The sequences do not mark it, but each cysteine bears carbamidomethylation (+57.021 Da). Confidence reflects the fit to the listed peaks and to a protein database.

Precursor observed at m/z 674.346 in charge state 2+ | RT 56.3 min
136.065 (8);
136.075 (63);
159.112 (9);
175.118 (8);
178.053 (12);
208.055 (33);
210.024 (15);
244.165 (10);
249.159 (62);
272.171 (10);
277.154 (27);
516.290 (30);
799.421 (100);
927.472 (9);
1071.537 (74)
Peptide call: YLGSQPWPFPR
Probability: 0.99
Calculated monoisotopic mass: 1346.6772 Da
Explained intensity: 82%
Bond coverage: 6 of 10
From protein: NAD(+) diphosphatase (RAM_05850, A0A9R0NS62)
Location: 248-258
Species: Amycolatopsis mediterranei
Measured neutral mass: 1346.677 Da
Stretches of unproven order: Y1-L2, G3-S4, P6-W7, P8-F9
Interpreted peaks:
Imm-Y: 136.075
y1: 175.118
a2: 249.159
y2: 272.171
b2: 277.154
y4: 516.290
y6: 799.421
y7: 927.472
y9: 1071.537

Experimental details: The sample was taken from Amycolatopsis mediterranei S699. Proteins were proteolysed with trypsin. MS/MS acquired on Q Exactive.